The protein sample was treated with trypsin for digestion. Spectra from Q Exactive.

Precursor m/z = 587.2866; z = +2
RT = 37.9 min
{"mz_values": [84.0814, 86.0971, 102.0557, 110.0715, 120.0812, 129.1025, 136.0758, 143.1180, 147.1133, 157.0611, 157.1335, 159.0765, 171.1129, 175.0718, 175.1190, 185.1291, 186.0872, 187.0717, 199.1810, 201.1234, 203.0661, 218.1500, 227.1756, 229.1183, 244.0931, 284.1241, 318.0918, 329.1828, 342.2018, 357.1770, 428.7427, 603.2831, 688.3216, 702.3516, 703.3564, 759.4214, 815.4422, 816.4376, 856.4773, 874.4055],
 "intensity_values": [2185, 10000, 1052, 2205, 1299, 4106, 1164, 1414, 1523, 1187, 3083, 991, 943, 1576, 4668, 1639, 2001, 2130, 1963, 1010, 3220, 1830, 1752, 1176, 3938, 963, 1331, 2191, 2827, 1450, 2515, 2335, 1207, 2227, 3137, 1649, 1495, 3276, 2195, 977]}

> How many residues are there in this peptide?
A total of 11 residues.

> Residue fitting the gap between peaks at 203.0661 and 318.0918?
A difference of 115.0257 is observed; it matches aspartate (D), residue mass 115.0269.

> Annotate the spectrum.
| m/z | ion |
|---|---|
| 84.0814 | immonium K-NH3 |
| 86.0971 | immonium L/I |
| 102.0557 | immonium E |
| 129.1025 | y1-H2O |
| 147.1133 | y1 |
| 175.0718 | a2 |
| 201.1234 | y2-NH3 |
| 203.0661 | b2 |
| 218.1500 | y2 |
| 284.1241 | internal PGE |
| 318.0918 | b3 |
| 329.1828 | y3-H2O |
| 428.7427 | y8^2 |
| 759.4214 | y7 |
| 856.4773 | y8 |

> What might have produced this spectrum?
{"SDDPGELIEAK": 0.99}

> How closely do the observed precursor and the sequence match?
Calculation gives m/z 587.2853, hence an error of +2.2 ppm.

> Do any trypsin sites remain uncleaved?
No missed cleavages.